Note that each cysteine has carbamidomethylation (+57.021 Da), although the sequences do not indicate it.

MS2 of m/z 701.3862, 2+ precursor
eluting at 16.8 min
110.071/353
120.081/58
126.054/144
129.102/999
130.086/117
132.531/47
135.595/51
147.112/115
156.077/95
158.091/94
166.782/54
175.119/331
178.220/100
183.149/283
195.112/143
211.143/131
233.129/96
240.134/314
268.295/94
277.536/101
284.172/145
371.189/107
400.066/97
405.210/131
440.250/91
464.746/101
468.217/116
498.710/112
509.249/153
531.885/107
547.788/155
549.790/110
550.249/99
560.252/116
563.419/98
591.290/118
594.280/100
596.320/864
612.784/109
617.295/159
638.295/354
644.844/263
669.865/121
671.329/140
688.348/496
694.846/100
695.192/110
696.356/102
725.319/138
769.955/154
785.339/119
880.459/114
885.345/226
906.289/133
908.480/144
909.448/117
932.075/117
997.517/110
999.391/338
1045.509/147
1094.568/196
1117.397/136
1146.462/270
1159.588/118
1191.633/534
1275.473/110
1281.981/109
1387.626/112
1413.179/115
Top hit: IPPPKCLPSQHK, confident, 99%
Formula: C63H104N18O16S
Monoisotopic mass: 1400.7598 Da
Explained intensity: 35%
Bonds covered: 7 of 11
Precursor neutral mass: 1400.758 Da
Residues the ladder does not order: K5-L7, P8-Q10
Interpreted peaks:
- y1-H2O, 129.102
- y5, 596.320
- y10, 1191.633
- imm H, 110.071
- a2, 183.149
- y11 2+, 644.844
- y9, 1094.568
- y9 2+, 547.788
- y2, 284.172
- b2, 211.143
- y1-NH3, 130.086
- y1, 147.112
- y8, 997.517

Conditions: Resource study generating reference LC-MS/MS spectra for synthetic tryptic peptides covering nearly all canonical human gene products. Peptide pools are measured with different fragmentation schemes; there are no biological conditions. Recorded for this sample: run type: standard. The peptide ions were fragmented by HCD. No biological sample was used; the peptides were synthesised.